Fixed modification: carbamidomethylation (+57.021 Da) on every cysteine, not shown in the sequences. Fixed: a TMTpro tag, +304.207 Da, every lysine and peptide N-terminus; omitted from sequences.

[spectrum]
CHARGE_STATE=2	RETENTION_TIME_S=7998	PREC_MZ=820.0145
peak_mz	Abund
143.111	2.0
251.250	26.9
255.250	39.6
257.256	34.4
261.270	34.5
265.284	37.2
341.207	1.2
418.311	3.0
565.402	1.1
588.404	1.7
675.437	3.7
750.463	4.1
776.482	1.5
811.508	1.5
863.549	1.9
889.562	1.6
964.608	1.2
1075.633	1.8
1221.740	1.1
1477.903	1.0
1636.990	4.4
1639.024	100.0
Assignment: LGLSTLGELK [0.90]
PTMs: only the fixed ones; Formula: C62[13C]14H133N13[15N]4O21; Error: -4.2 ppm; Matched intensity: 39%; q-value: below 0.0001
Marked peaks: b3 at 588.404; b4 at 675.437; y4 at 750.463; b5 at 776.482; parent-NH3^2 at 811.508; y5 at 863.549; b6 at 889.562; y6 at 964.608; b8 at 1075.633; y9 at 1221.740; parent at 1639.024

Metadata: Organism(s): Cricetulus griseus. Recorded for this sample: run type: fraction series; strain: CHO-K1 GS; material: cells; extract: tryptic peptides, high pH reversed-phase fraction; fraction: fraction 4. Digestion of the proteins employed trypsin. Recorded on timsTOF Pro.